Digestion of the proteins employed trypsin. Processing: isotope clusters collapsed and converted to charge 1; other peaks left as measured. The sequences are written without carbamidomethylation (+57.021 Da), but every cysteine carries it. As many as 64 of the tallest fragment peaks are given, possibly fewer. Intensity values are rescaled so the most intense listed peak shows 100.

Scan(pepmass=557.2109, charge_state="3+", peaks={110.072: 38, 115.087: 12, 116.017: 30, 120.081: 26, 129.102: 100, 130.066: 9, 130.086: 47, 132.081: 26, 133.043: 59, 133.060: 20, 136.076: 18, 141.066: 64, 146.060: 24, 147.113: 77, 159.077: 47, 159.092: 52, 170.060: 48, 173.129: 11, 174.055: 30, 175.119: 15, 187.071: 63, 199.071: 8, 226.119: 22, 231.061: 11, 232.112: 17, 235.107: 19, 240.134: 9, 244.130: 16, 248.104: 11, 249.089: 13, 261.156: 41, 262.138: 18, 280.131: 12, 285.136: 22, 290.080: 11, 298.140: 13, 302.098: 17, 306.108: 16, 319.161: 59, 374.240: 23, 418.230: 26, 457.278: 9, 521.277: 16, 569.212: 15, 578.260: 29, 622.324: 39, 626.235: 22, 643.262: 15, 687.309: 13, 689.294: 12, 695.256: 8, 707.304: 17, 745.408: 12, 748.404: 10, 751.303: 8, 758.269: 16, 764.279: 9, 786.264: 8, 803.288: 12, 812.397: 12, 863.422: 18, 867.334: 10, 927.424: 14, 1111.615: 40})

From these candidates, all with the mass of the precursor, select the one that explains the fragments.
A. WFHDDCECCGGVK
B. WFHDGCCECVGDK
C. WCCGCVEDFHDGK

B, peptide WFHDGCCECVGDK. The matched b and y ions number 1 for A, 9 for B and 2 for C.

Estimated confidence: firm
Fragment matches: y1 147.113; y2 262.138; y3 319.161; y4 418.230; y5 578.260; y6 707.304; y7 867.334; b5 643.262; b6 803.288; y1-H2O 129.102; y1-NH3 130.086; y2-H2O 244.130; y6-H2O 689.294; imm(H) 110.072; imm(F) 120.081; imm(C(cam)) 133.043; imm(W) 159.092